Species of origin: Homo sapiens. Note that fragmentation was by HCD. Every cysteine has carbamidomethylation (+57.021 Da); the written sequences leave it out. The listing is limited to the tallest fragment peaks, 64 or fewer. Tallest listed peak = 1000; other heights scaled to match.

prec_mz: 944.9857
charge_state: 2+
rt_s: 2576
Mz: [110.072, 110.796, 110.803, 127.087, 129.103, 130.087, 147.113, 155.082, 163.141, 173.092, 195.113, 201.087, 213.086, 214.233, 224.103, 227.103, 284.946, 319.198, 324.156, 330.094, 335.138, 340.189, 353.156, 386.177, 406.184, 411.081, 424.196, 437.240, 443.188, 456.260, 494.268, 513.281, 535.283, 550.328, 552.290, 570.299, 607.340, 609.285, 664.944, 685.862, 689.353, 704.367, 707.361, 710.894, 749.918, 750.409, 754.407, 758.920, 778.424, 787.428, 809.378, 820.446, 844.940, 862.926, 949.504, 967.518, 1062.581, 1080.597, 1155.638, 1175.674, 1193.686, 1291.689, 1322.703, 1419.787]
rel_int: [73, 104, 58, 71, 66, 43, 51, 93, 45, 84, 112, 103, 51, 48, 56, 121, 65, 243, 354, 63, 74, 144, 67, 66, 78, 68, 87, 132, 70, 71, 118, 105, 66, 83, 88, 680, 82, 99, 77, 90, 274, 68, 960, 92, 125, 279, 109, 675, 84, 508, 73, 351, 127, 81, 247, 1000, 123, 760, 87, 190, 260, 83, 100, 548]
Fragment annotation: 110.072 imm. H; 127.087 GP-CO internal; 129.103 y1-H2O; 130.087 y1-NH3; 147.113 y1; 155.082 GP internal; 173.092 a2; 195.113 PP internal; 201.087 b2; 227.103 PE internal; 319.198 y3; 324.156 PPE internal; 340.189 PEL internal; 353.156 GGHT internal; 437.240 PPEL internal; 456.260 y4; 513.281 y5; 550.328 PPELL internal; 552.290 y6-H2O; 570.299 y6; 689.353 y7-H2O; 707.361 y7; 749.918 y14-H2O 2+; 750.409 y14-NH3 2+; 758.920 y14 2+; 778.424 y15-H2O 2+; 787.428 y15 2+; 809.378 b8; 820.446 y8; 844.940 y16 2+; 862.926 b17-H2O 2+; 949.504 y9-H2O; 967.518 y9; 1062.581 y10-H2O; 1080.597 y10; 1175.674 y11-H2O; 1193.686 y11; 1322.703 y12; 1419.787 y13
First choice: AEDGPPELLFIHGGHTAK (confidence 0.99)
Elemental formula: C85H129N23O26 | Calculated mass: 1887.9479 Da | Mass error: +4.7 ppm | Cleavages seen: 15 of 17 | Precursor neutral mass: 1887.957 Da